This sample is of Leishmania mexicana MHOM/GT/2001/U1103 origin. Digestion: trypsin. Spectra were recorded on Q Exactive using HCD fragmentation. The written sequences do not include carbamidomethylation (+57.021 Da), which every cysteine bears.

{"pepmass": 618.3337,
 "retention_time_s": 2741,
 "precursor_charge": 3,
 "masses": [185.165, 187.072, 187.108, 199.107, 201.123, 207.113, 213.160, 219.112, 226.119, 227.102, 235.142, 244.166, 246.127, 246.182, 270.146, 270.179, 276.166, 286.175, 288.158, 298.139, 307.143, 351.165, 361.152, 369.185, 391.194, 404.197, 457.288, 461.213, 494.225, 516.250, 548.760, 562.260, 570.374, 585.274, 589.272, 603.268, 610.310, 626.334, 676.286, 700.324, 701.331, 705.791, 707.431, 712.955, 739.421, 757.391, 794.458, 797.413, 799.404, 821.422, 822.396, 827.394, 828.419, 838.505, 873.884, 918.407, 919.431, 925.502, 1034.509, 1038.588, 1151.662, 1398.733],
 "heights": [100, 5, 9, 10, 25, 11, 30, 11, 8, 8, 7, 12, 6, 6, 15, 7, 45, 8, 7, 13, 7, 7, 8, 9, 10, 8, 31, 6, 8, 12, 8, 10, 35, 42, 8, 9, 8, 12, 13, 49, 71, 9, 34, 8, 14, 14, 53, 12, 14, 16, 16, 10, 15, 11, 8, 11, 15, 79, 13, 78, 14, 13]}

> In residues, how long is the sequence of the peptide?
It contains 18 residues.

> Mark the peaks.
185.165 → a2
213.160 → b2
244.166 → y2
270.179 → b3
361.152 → internal SCI
457.288 → y4
570.374 → y5
707.431 → y6
794.458 → y7
925.502 → y8
1038.588 → y9
1151.662 → y10
1398.733 → y12

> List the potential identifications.
VLGAGGSCILMSHLGRPK (very high)

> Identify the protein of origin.
Phosphoglycerate kinase (LMXM_20_0100, E9AUF0), residues 50 to 67 (other genes whose proteins hold it: 1).

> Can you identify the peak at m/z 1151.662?
The ion y10 accounts for m/z 1151.662: the last 10 residues (ILMSHLGRPK), charge 1+.